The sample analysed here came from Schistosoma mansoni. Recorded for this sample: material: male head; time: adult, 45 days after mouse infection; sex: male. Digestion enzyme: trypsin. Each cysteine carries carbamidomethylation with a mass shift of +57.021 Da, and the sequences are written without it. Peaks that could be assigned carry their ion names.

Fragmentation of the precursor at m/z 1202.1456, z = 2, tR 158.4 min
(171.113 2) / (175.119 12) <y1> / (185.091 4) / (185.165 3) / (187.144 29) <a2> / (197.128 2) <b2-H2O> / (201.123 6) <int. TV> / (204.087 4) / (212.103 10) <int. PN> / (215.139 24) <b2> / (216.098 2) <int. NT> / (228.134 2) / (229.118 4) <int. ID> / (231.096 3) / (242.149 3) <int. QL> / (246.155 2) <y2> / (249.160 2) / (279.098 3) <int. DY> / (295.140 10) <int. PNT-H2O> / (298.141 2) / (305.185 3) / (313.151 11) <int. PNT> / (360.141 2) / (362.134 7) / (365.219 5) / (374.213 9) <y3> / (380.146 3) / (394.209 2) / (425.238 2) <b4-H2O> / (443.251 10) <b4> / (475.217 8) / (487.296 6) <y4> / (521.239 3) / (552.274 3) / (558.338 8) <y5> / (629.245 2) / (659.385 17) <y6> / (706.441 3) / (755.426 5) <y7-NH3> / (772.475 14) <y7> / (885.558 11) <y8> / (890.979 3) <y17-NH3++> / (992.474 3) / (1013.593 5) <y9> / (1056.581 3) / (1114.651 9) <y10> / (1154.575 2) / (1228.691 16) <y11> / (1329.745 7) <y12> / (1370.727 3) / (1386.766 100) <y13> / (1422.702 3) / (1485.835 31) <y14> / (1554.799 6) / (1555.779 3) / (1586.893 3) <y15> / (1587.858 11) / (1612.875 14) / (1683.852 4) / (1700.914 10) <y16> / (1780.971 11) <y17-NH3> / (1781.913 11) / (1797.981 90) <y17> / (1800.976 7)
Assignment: TIIDYPNTVGTNTQLITALQAR, secure
PTMs: none | Theoretical neutral mass: 2402.2805 Da | Matched intensity: 79% | Bonds covered: 19 of 21 | Protein match: Dolichyl-diphosphooligosaccharide--protein glycosyltransferase 48 kDa subunit (G4V7R9) | Position in protein: 206-227 | Precursor neutral mass: 2402.277 Da